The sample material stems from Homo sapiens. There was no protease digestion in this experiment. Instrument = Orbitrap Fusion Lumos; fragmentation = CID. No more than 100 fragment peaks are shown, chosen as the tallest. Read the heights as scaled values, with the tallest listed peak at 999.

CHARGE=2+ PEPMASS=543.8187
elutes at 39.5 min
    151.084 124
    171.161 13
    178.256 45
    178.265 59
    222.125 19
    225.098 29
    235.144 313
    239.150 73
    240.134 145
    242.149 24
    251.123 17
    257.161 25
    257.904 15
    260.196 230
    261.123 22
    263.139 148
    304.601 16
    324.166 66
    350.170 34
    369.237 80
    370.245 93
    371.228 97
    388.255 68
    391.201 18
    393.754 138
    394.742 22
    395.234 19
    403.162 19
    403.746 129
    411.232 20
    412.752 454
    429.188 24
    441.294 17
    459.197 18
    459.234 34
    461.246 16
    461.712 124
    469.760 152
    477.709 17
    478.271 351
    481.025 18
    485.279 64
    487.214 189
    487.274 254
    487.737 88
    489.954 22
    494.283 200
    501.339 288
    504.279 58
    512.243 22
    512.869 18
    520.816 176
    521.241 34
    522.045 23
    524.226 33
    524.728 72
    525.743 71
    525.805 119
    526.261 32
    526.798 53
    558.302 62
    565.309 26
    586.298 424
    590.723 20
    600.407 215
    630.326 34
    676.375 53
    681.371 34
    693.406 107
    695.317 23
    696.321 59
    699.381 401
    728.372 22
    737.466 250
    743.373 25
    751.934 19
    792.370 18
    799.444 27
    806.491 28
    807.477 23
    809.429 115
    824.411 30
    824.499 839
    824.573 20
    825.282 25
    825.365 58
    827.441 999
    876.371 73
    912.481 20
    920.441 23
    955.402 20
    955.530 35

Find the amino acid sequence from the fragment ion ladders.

Neutral mass 1085.623 Da (precursor m/z 543.8187, 2+).

The y series goes from the C-terminus, and its starting value is water plus a proton (19.018):
y2 260.196: +241.178 = tentatively K + L/I, order unknown
y3 388.255: +128.059 = Q
y4 501.339: +113.084 = L/I
y5 600.407: +99.068 = V
y6 737.466: +137.059 = H
y7 824.499: +87.033 = S
Interval from the last y ion to the full peptide (MH+): 262.13 = tentatively V + Y, order unknown

b series | from N-terminus | start H+ (1.007):
b2 263.139: +262.132 = tentatively V + Y, order unknown
b3 350.170: +87.031 = S
b5 586.298: +236.128 = tentatively H + V, order unknown
b6 699.381: +113.083 = L/I
b7 827.441: +128.060 = Q
b8 955.530: +128.089 = K
What remains between the final b ion and the whole peptide (MH+, less water)? 113.09 = L/I

Putting the steps together: [gap 262.132]SHVLQKL. This is not a full sequence. Each L may be isoleucine.

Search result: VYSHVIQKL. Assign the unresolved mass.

VY weighs 262.132, for the gap of 262.132.
The peptide's calculated mass is 1085.623 Da.

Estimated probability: 99%
Interpreted peaks:
y2 260.20
y3 388.26
y4 501.34
y5 600.41
y6 737.47
y6^2+ 369.24
y7 824.50
y7^2+ 412.75
y8^2+ 494.28
b2 263.14
b3 350.17
b5 586.30
b6 699.38
b7 827.44
b8 955.53
b8^2+ 478.27
y3-18 370.25
y3-17 371.23
y7-18 806.49
y7-17 807.48
y7-18^2+ 403.75
y8-18^2+ 485.28
b6-18 681.37
b7-18 809.43
b8-17^2+ 469.76
a2 235.14
a5 558.30
a7 799.44
int SH 225.10
int IQ 242.15
int QK 257.16
int SHV 324.17